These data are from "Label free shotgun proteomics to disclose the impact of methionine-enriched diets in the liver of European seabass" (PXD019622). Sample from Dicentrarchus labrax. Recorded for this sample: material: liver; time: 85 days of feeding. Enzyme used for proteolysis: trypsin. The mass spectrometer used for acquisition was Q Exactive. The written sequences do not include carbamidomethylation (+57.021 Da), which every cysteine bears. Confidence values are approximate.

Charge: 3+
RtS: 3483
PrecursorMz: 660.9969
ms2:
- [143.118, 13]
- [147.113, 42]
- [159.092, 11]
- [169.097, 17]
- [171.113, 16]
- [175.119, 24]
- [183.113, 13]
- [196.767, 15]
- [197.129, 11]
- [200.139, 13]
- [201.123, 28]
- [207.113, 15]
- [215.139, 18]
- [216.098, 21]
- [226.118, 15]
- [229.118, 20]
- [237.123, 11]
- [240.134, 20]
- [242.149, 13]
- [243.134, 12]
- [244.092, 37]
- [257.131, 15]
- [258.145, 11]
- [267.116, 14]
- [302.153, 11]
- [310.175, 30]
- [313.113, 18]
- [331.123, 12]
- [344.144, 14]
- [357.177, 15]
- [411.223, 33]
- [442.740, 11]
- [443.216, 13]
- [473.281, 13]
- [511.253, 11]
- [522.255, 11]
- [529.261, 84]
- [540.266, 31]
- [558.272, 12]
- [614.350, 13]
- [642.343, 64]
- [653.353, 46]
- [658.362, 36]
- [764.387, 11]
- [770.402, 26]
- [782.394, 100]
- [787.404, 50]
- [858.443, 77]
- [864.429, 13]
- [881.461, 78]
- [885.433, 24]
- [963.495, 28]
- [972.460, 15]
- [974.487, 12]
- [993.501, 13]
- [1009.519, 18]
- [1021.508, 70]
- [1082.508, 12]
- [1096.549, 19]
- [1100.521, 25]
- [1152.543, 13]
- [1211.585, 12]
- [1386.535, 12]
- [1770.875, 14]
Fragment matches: 147.113 [y1 +K], 310.175 [y2 +Y], 411.223 [y3 +T], 540.266 [y4 +E], 653.353 [y5 +L], 782.394 [y6 +E], 881.461 [y7 +V], 1009.519 [y8 +Q], 1096.549 [y9 +S], 1211.585 [y10 +D], 258.145 [b2 +KE], 529.261 [b5 +EAA], 642.343 [b6 +L], 770.402 [b7 +Q], 885.433 [b8 +D], 443.216 [b8²⁺], 972.460 [b9 +S], 1100.521 [b10 +Q], 522.255 [y4-H2O], 764.387 [y6-H2O], 864.429 [y7-NH3], 240.134 [b2-H2O], 511.253 [b5-H2O], 1082.508 [b10-H2O], 614.350 [a6], 201.123 [int VE-CO], 215.139 [int EL-CO], 216.098 [int SQ], 229.118 [int VE], 242.149 [int LQ], 243.134 [int EL], 244.092 [int QD], 313.113 [int QDS-H2O], 331.123 [int QDS], 357.177 [int LQD]
Top candidate: KEEAALQDSQVELETYK
Assignment confidence: confident, 99%
Mods: none
Molecular formula: C85H137N21O33
Bond coverage: 13 of 16
Source protein: RUN and FYVE domain-containing protein 1 (rufy1, A0A8C4HHS4)
Taxon: Dicentrarchus labrax
Measured neutral mass: 1979.969 Da
Order taken from the database: K1-E2, E3-A5
Likely interfering peptide: GLMYAEGQNLAR/2 at m/z 661.83, with 171.113 [b2], 175.119 [y1], 302.153 [b3], 473.281 [y4], 658.362 [y6], 787.404 [y7], 858.443 [y8], 1021.508 [y9], 1152.543 [y10]